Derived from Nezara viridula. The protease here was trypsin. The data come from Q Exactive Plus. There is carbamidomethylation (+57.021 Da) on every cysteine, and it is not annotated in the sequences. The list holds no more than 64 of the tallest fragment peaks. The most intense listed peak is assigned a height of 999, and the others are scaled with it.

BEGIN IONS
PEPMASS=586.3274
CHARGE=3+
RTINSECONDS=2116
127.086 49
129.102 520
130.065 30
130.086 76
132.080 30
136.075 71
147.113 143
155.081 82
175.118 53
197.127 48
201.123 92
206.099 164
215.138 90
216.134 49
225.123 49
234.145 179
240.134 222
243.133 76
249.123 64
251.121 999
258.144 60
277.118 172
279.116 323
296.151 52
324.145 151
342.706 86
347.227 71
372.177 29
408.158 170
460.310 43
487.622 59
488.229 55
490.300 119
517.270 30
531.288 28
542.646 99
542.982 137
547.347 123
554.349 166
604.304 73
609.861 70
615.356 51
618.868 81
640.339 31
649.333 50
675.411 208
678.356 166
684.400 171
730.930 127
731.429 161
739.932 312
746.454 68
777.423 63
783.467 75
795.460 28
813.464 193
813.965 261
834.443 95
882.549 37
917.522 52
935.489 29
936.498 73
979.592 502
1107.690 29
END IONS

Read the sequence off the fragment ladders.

The uncharged mass of the precursor at m/z 586.3274 (3+) is 1755.960 Da.

From the C-terminus, the y series, with water plus one proton (19.018) as its origin:
y1 147.113: +128.095 = K
y2 234.145: +87.032 = S
y3 347.227: +113.082 = L/I
y4 460.310: +113.083 = L/I
y5 547.347: +87.037 = S
y6 684.400: +137.053 = H
y7 783.467: +99.067 = V
y8 882.549: +99.082 = V
y9 979.592: +97.043 = P
y10 1107.690: +128.098 = K
MH+ minus the last y ion: 649.28 = residues not identified by this step

Starting from a proton (1.007), the b series reads from the N-terminus:
b2 279.116: +278.109 = tentatively D + Y, or F + M, order unknown
b3 408.158: +129.042 = E

b 408.158 plus y 1107.690 differs from the neutral mass plus two protons by 242.13 = tentatively E + L/I, or K + N, order unknown

From these steps alone: [278.109]E[242.13]KPVVHSLLSK. L = Leu or Ile.

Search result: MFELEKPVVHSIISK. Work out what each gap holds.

Gap 278.109 -> MF (278.109)
Gap 242.13 -> LE (242.127)
Peptide mass: 1755.959 Da (calculated).

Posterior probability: 99%
Fragment assignments: 251.12 -> a2, 129.10 -> y1-H2O, 979.59 -> y9, 279.12 -> b2, 739.93 -> y13 2+, 813.97 -> y14 2+ M+1, 240.13 -> EK-H2O internal, 675.41 -> y12 2+, 813.46 -> y14 2+, 234.15 -> y2, 277.12 -> FE internal, 684.40 -> y6, 408.16 -> b3, 554.35 -> y10 2+, 731.43 -> y13-H2O 2+ M+1, 147.11 -> y1, 542.98 -> y14 3+ M+1, 730.93 -> y13-H2O 2+, 547.35 -> y5, 490.30 -> y9 2+, 542.65 -> y14 3+, 201.12 -> SI internal, 215.14 -> EL-CO internal, 342.71 -> y6 2+, 618.87 -> y11 2+, 243.13 -> EL internal, 130.09 -> y1-NH3, 783.47 -> y7, 347.23 -> y3, 609.86 -> y11-H2O 2+, 249.12 -> FE-CO internal, 258.14 -> EK internal, 649.33 -> b11 2+, 225.12 -> EL-H2O internal, 216.13 -> y2-H2O, 197.13 -> PV internal, 460.31 -> y4, 882.55 -> y8, 372.18 -> ELE internal, 1107.69 -> y10